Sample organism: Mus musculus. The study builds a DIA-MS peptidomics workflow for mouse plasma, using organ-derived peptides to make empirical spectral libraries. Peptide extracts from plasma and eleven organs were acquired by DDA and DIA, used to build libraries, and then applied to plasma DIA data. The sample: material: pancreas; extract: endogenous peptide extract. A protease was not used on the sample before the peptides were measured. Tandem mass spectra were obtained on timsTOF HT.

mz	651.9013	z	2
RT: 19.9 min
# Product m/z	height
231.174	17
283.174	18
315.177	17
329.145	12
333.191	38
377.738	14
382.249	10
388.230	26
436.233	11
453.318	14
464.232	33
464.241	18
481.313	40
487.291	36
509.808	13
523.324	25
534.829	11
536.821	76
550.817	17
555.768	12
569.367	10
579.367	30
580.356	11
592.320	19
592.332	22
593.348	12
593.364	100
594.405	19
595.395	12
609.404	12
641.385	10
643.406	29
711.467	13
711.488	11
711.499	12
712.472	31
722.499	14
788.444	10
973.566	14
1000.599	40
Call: GKFMKPGKVVLV
ID confidence: 0.99
Modified residues: none | Monoisotopic mass: 1301.7893 Da | Precursor error: -1.0 ppm | Matched intensity: 46% | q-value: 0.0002 | Protein match: Large ribosomal subunit protein eL27 (Rpl27, P61358) | Protein positions: 2-13 | Neutral mass: 1301.788 Da
Identified fragments:
- 231.174: y2
- 315.177: b3-H2O
- 333.191: b3
- 464.232: b4
- 481.313: internal-PGKVV
- 487.291: b9(2+)
- 536.821: b10(2+)
- 592.332: b5
- 593.364: b11(2+)
- 711.467: y7
- 973.566: b9